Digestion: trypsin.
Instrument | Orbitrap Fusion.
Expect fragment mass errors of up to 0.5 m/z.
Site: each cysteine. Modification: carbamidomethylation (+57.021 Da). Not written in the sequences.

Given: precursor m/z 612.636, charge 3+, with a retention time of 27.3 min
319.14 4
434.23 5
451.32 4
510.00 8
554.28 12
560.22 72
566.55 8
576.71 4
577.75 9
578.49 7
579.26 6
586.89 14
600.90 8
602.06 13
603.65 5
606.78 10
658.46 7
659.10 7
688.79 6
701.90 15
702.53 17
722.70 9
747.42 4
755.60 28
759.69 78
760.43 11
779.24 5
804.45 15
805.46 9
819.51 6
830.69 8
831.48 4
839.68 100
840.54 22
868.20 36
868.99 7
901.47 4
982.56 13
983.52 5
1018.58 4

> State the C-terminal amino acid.
Lysine, K.

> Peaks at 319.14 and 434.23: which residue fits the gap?
Peak-to-peak difference 115.09; matches aspartate (D), residue mass 115.03.

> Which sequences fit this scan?
TGCDSLAITIGTSHGAFK
P(correct): 0.99
Next best: n/a

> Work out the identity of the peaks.
319.14 -> b3, 434.23 -> b4, 510.00 -> y10^2, 560.22 -> y16^3, 566.55 -> y11^2, 586.89 -> b12-H2O^2, 602.06 -> y12^2, 606.78 -> p-H2O^3, 658.46 -> y13^2, 701.90 -> y14^2, 747.42 -> y7, 759.69 -> y15^2, 804.45 -> y8, 805.46 -> y8 iso1, 839.68 -> y16^2, 868.20 -> y17^2, 901.47 -> b9-H2O, 1018.58 -> y10